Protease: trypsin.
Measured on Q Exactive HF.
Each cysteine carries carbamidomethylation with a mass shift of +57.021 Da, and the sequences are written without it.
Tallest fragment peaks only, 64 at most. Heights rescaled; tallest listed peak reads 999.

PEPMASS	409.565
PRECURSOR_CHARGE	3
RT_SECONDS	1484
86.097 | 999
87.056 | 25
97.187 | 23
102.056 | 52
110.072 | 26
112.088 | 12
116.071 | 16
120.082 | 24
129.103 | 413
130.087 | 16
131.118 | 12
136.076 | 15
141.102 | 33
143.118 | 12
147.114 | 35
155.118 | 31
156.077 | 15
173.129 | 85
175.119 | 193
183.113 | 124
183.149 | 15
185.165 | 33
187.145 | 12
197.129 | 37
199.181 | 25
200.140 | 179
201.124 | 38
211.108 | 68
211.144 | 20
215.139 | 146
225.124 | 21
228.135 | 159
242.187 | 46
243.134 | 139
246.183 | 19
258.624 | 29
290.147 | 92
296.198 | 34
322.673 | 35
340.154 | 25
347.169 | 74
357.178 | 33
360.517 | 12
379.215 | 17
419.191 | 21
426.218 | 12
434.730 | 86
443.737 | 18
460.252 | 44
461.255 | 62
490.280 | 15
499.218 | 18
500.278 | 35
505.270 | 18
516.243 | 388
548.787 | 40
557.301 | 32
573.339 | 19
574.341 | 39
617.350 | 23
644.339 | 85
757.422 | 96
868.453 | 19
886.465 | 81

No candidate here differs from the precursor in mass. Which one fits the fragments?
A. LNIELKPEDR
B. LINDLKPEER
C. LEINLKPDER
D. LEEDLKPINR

LNIELKPEDR, candidate A.

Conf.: almost certain, 99%
What each peak is:
mz,ion
175.119,y1
290.147,y2
419.191,y3
516.243,y4
258.624,y4²⁺
644.339,y5
322.673,y5²⁺
757.422,y6
379.215,y6²⁺
886.465,y7
443.737,y7²⁺
500.278,y8²⁺
557.301,y9²⁺
228.135,b2
499.218,y4-NH3
868.453,y7-H2O
434.730,y7-H2O²⁺
548.787,y9-NH3²⁺
211.108,b2-NH3
200.140,a2
215.139,int IE-CO
225.124,int IE-H2O
242.187,int LK
243.134,int IE
357.178,int NIE
86.097,immonium L/I
87.056,immonium N
102.056,immonium E
112.088,immonium R-NH3